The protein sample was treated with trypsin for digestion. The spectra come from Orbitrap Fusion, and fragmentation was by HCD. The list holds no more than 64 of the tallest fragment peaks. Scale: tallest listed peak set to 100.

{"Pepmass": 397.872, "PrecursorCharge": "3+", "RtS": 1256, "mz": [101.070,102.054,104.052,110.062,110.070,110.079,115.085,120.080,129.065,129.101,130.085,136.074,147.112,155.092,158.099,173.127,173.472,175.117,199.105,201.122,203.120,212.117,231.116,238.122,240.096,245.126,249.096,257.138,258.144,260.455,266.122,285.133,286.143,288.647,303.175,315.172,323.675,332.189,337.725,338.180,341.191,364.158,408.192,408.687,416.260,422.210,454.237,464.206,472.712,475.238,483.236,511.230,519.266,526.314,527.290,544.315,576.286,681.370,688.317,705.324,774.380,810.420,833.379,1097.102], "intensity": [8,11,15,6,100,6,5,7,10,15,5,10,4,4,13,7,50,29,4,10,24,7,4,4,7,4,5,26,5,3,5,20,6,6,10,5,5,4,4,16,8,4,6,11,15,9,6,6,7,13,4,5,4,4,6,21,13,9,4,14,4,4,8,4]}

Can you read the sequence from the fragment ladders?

Precursor m/z 397.872 at 3+ works out to 1190.594 Da neutral mass.

The y ions, taken from the C-terminus, build up from water plus a proton (19.018):
y1 175.117: +156.099 = R
y2 303.175: +128.058 = Q
y3 416.260: +113.085 = L/I
y4 544.315: +128.055 = Q
y5 681.370: +137.055 = H
y6 810.420: +129.050 = E
Mass difference, last y ion to MH+: 381.18 = an unread stretch

b ions read from the N-terminal end; the starting point is a proton (1.007):
b2 285.133: +284.126 = a gap that could be F + H
b4 511.230: +226.097 = a gap that could be E + P

Given the precursor mass, the b ion at 285.133 and the y ion at 810.420 break bonds that are 97.06 apart: P

These singly charged ions give only part of the sequence: (284.126 Da)PEHQLQR. I and L are not distinguished.

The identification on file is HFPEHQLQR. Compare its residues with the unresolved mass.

284.126 Da is HF, whose residues add up to 284.127.
Calculated mass 1190.594 Da; observed 1190.594 Da.

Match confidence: confident
Identified fragments: immonium Q = 101.070, immonium E = 102.054, immonium H = 110.070, immonium F = 120.080, y(1) = 175.117, a(2) = 257.138, b(2) = 285.133, y(2) = 303.175, y(5)++ = 341.191, internal PEH = 364.158, y(3) = 416.260, y(7)++ = 454.237, b(4) = 511.230, y(4)-NH3 = 527.290, y(4) = 544.315, y(5) = 681.370, y(6) = 810.420
Looks chimeric with: MVEQETHYR, charge 3, m/z 398.19; its peaks: b(2) = 231.116, y(2) = 338.180, y(3) = 475.238, y(4) = 576.286, y(5) = 705.324, y(6) = 833.379